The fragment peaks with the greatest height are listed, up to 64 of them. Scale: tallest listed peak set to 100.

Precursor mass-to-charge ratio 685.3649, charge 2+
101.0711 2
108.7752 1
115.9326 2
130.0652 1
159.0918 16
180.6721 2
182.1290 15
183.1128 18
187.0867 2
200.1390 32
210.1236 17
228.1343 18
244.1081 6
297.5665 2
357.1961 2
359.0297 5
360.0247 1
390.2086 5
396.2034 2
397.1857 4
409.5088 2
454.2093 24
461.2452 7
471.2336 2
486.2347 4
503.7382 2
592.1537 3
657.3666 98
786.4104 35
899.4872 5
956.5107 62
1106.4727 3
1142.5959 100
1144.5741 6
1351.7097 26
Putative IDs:
- QVWGLEPVAGASR: secure
Elemental formula: C61H96N18O18
Error: +0.2 ppm
Matched intensity: 83%
Bond coverage: 7 of 12
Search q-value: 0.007
From protein: Carbohydrate binding domain cbm49 protein (ACA1_245650, L8GK98)
Protein's organism: Acanthamoeba castellanii
Termini: one end was not made by the enzyme
Ion assignments:
101.0711 2 a1
108.7752 1 none
115.9326 2 none
130.0652 1 none
159.0918 16 imm(W)
180.6721 2 none
182.1290 15 none
183.1128 18 none
187.0867 2 none
200.1390 32 a2
210.1236 17 b2-18
228.1343 18 b2
244.1081 6 int. WG
297.5665 2 none
357.1961 2 none
359.0297 5 none
360.0247 1 none
390.2086 5 y4
396.2034 2 b3-18
397.1857 4 b3-17
409.5088 2 none
454.2093 24 b4-17
461.2452 7 y5
471.2336 2 b4
486.2347 4 int. WGLE
503.7382 2 none
592.1537 3 none
657.3666 98 y7
786.4104 35 y8
899.4872 5 y9
956.5107 62 y10
1106.4727 3 none
1142.5959 100 y11
1144.5741 6 none
1351.7097 26 none

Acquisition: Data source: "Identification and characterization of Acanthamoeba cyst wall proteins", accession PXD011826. The sample under study is from Acanthamoeba castellanii str. Neff. Experimental condition: strain: Neff; material: purified mature cyst walls. enzyme=trypsin.